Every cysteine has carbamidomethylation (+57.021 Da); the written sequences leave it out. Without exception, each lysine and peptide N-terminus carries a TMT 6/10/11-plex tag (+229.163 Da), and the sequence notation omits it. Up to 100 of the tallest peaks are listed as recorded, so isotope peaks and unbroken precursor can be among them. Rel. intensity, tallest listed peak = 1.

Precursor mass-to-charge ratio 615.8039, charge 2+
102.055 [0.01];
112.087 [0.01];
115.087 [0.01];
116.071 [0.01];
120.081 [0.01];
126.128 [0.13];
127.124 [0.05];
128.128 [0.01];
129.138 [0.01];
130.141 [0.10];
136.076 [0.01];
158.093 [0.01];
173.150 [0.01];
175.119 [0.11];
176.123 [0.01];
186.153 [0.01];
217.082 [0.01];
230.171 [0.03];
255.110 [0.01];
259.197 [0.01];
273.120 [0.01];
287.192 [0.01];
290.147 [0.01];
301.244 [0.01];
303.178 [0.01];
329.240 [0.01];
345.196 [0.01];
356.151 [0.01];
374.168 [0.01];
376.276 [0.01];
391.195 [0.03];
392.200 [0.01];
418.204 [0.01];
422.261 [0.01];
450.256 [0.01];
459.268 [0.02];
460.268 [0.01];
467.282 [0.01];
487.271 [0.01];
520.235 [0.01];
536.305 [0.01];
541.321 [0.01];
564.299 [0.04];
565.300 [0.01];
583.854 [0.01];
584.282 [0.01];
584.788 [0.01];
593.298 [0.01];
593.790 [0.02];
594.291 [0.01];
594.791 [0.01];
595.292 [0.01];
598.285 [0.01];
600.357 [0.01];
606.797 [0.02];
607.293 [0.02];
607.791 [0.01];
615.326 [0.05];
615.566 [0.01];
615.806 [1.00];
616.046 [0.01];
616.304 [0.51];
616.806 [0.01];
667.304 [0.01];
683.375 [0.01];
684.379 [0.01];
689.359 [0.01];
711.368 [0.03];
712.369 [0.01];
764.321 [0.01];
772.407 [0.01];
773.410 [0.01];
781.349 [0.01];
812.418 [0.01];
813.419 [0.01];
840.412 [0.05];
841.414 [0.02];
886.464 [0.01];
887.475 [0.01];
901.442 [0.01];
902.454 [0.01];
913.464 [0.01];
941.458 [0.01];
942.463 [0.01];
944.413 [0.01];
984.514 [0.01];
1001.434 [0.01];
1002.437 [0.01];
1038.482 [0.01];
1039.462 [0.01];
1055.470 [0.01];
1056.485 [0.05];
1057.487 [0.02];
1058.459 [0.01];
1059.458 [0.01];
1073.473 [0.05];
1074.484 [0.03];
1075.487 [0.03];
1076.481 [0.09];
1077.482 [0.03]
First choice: GYNFETDR
Certainty: 99%
Explained intensity: 82%
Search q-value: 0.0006
Taxon: Chlamydomonas reinhardtii
Residues whose order the peaks leave open: none
Fragment annotation: 175.119 -> y1 | 290.147 -> y2 | 391.195 -> y3 | 520.235 -> y4 | 667.304 -> y5 | 781.349 -> y6 | 944.413 -> y7 | 287.192 -> b1 | 450.256 -> b2 | 564.299 -> b3 | 711.368 -> b4 | 840.412 -> b5 | 941.458 -> b6 | 1056.485 -> b7 | 158.093 -> y1-NH3 | 273.120 -> y2-NH3 | 374.168 -> y3-NH3 | 764.321 -> y6-NH3 | 1038.482 -> b7-H2O | 1039.462 -> b7-NH3 | 259.197 -> a1 | 422.261 -> a2 | 536.305 -> a3 | 683.375 -> a4 | 812.418 -> a5 | 913.464 -> a6 | 606.797 -> precursor-H2O²⁺ | 607.293 -> precursor-NH3²⁺ | 615.806 -> precursor²⁺ | 217.082 -> int(TD) | 102.055 -> Imm-E | 112.087 -> Imm-R-NH3 | 120.081 -> Imm-F | 136.076 -> Imm-Y | 230.171 -> tag ion | 126.128 -> reporter | 127.124 -> reporter | 128.128 -> reporter | 129.138 -> reporter | 130.141 -> reporter | 176.123 -> y1 M+1 | 392.200 -> y3 M+1 | 565.300 -> b3 M+1 | 607.791 -> precursor-NH3²⁺ M+1 | 616.304 -> precursor²⁺ M+1 | 616.806 -> precursor²⁺ M+2 | 684.379 -> a4 M+1 | 712.369 -> b4 M+1 | 813.419 -> a5 M+1 | 841.414 -> b5 M+1 | 942.463 -> b6 M+1 | 1057.487 -> b7 M+1

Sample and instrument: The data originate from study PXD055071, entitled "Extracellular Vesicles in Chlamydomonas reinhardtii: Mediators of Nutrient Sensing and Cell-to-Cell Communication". The sample analysed here came from Chlamydomonas reinhardtii. Conditions of this sample: material: extracellular vesicles from culture medium. Proteins were proteolysed with trypsin. Acquisition: HCD on Orbitrap Fusion.